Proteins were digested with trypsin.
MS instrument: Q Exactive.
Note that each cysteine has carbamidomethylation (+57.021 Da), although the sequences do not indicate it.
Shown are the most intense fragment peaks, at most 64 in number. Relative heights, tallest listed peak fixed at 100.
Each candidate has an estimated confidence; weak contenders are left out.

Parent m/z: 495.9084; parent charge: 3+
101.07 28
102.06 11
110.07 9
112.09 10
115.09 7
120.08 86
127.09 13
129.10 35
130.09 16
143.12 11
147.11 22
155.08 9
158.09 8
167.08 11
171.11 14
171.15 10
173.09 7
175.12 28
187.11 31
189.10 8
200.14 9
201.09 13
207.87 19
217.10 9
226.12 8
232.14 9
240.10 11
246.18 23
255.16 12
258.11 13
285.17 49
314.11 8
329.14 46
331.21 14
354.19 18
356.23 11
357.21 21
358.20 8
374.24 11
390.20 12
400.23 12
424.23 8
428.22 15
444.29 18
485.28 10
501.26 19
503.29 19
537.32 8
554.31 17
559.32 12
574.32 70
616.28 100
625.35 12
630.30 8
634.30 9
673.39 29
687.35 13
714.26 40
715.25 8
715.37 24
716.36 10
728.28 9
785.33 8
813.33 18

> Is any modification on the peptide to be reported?
Yes. What should be reported: phosphorylation on S3.

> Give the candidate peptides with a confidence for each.
RQS(+79.97)FDVVAEQVK
Match confidence: confident

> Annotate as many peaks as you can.
101.07 is immonium Q; 102.06 is immonium E; 112.09 is immonium R-NH3; 120.08 is immonium F; 129.10 is y1-H2O; 130.09 is y1-NH3; 143.12 is internal VA-CO; 147.11 is y1; 171.11 is internal VA; 173.09 is internal AE-CO; 201.09 is internal AE; 240.10 is internal EQ-H2O; 246.18 is y2; 258.11 is internal EQ; 285.17 is b2; 329.14 is internal AEQ; 354.19 is b3-H3PO4; 356.23 is y3-H2O; 357.21 is y3-NH3; 374.24 is y3; 428.22 is internal VAEQ; 485.28 is y4-H2O; 501.26 is b4-H3PO4; 503.29 is y4; 574.32 is y5; 616.28 is b5-H3PO4; 673.39 is y6; 714.26 is b5; 785.33 is a6; 813.33 is b6

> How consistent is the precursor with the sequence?
Calc. m/z 495.9081, error +0.6 ppm.

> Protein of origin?
Transmembrane protein UsgS (NCU02360, Q7S4W6), residues 10 to 21.

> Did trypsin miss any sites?
The sequence shows 1: after R1.